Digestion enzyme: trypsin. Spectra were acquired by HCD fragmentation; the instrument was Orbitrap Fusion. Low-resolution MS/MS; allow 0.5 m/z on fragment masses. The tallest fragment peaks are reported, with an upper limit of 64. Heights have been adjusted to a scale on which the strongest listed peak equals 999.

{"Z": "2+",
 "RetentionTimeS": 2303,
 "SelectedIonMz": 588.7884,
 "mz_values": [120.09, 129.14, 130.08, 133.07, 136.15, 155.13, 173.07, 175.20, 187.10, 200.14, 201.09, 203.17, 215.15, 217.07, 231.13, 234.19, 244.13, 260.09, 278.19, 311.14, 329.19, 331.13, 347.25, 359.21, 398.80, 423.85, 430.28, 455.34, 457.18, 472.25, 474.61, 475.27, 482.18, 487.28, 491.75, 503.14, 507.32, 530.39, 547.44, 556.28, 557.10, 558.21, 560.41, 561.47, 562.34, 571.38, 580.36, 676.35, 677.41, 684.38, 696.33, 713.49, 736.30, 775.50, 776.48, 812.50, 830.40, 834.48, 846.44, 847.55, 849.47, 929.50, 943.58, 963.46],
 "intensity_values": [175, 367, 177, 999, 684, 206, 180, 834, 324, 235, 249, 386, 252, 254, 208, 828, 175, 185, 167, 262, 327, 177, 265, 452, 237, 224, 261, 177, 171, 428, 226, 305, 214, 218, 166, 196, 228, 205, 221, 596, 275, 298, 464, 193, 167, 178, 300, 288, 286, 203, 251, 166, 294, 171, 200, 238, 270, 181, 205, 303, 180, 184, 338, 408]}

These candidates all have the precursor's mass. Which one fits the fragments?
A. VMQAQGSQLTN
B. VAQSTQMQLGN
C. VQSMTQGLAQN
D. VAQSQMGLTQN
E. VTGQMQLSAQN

VMQAQGSQLTN (A). Matches (b and y ions) = 11 for A, 3 for B, 2 for C, 2 for D and 2 for E.

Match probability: 0.99
Fragment matches:
133.07 y1
203.17 a2
217.07 y2-NH3
231.13 b2
234.19 y2
329.19 y3-H2O
331.13 a3
347.25 y3
359.21 b3
430.28 b4
475.27 y4
558.21 b5
562.34 y5
684.38 b7-H2O
830.40 b8
929.50 y9-NH3
943.58 b9